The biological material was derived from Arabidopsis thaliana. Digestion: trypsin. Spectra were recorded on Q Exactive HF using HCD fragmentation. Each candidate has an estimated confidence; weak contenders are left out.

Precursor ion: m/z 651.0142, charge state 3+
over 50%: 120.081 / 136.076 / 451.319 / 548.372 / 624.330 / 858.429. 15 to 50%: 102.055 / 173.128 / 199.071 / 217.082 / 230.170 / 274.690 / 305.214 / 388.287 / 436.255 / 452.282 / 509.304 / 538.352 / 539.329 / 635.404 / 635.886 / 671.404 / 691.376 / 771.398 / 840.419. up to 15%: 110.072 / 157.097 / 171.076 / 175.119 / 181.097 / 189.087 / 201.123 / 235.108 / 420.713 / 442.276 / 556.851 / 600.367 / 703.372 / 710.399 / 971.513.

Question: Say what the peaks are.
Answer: y1 (451.319); y2 (548.372); y2²⁺ (274.690); y3 (635.404); b1 (452.282); b2 (509.304); b3 (624.330); b4 (771.398); b5 (858.429); b6 (971.513); b5-H2O (840.419); int. SI-CO (173.128); int. ES-CO (189.087); int. ES-H2O (199.071); int. SI (201.123); int. ES (217.082); int. FS (235.108); E immonium (102.055); F immonium (120.081); cleaved tag (305.214)

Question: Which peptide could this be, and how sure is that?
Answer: [TMTpro]-FGN[Deamidated]FSIESESPK[TMTpro] - 99%

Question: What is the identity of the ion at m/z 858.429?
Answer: At m/z 858.429 the ion is b5, which denotes the first 5 residues (FGNFS), charge 1+.